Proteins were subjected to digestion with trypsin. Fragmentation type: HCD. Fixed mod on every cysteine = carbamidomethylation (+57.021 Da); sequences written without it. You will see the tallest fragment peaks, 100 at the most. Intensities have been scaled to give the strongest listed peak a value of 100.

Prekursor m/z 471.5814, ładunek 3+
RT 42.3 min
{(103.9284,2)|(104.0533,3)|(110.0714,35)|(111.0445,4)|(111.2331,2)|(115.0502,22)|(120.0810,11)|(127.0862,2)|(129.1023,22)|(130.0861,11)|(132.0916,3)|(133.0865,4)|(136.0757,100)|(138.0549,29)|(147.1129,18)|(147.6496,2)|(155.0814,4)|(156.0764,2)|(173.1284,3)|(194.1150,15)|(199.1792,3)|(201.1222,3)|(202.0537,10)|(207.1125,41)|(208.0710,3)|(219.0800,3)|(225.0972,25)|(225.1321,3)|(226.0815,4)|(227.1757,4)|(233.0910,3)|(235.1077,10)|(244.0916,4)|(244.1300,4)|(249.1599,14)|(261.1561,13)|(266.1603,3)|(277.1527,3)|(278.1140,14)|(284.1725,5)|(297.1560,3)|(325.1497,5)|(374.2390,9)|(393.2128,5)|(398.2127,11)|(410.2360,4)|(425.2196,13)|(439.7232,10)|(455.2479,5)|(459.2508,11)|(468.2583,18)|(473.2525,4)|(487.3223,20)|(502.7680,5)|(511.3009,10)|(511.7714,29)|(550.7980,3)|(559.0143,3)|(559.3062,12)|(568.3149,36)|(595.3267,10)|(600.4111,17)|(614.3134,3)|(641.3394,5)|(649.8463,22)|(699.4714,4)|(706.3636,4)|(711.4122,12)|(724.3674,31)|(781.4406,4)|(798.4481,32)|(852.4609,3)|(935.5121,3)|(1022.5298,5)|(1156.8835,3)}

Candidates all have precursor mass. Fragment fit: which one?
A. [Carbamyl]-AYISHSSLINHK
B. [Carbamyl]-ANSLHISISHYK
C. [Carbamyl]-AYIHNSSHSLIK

[Carbamyl]-AYISHSSLINHK, labeled A. Looking at matched b and y ions, we get 14 for A, 3 for B and 7 for C.

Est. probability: 99%
Explained peaks:
- H immonium, 110.0714
- b1, 115.0502
- y1-H2O, 129.1023
- y1-NH3, 130.0861
- Y immonium, 136.0757
- y1, 147.1129
- int IS-CO, 173.1284
- int LI-CO, 199.1792
- int IS, 201.1222
- int SH, 225.0972
- int LI, 227.1757
- int YI-CO, 249.1599
- y2-H2O, 266.1603
- int YI, 277.1527
- b2, 278.1140
- y2, 284.1725
- y3, 398.2127
- y8-H2O++, 459.2508
- y8++, 468.2583
- y9-H2O++, 502.7680
- y4, 511.3009
- y9++, 511.7714
- y10-H2O++, 559.3062
- y10++, 568.3149
- y11-NH3++, 641.3394
- y11++, 649.8463
- y6, 711.4122
- y7, 798.4481
- y8, 935.5121
- y9, 1022.5298